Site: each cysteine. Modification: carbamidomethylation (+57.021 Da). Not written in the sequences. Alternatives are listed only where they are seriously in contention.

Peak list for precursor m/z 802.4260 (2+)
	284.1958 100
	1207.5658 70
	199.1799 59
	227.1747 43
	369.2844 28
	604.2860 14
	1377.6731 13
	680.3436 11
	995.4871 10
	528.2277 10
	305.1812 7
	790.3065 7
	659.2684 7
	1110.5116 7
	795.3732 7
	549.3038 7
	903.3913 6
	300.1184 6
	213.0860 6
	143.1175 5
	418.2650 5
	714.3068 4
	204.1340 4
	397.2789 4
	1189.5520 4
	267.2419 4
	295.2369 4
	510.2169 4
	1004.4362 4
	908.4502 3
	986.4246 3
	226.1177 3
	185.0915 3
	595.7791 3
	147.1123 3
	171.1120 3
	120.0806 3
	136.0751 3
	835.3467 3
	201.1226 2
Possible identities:
1. LIGLPDSLDMMLTGK (confidence 0.99)
Modified residues: none
Explained intensity: 91%
Bonds covered: 13 of 14
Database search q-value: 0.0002
Precursor neutral mass: 1602.837 Da
Order not fixed by the main ion series: none
Identified fragments: 147.1123: y1; 204.1340: y2; 305.1812: y3; 418.2650: y4; 549.3038: y5; 680.3436: y6; 795.3732: y7; 908.4502: y8; 995.4871: y9; 1110.5116: y10; 1207.5658: y11; 604.2860: y11++; 1377.6731: y13; 227.1747: b2; 284.1958: b3; 397.2789: b4; 1189.5520: y11-H2O; 595.7791: y11-NH3++; 199.1799: a2; 369.2844: a4; 143.1175: int(IG-CO); 171.1120: int(IG); 185.0915: int(PD-CO); 201.1226: int(SL); 213.0860: int(PD); 300.1184: int(PDS); 528.2277: int(PDSLD); 659.2684: int(PDSLDM)

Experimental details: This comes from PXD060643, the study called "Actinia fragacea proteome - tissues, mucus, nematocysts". Species sampled: Actinia fragacea. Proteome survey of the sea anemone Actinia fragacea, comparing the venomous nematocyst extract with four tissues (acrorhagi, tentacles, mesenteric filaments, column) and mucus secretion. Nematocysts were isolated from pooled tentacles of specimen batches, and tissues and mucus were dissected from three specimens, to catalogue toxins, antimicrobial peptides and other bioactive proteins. Experimental condition: material: nematocysts; extract: SDT buffer protein extract, trypsin digest. The digestion used trypsin. The mass spectrometer was Q Exactive HF.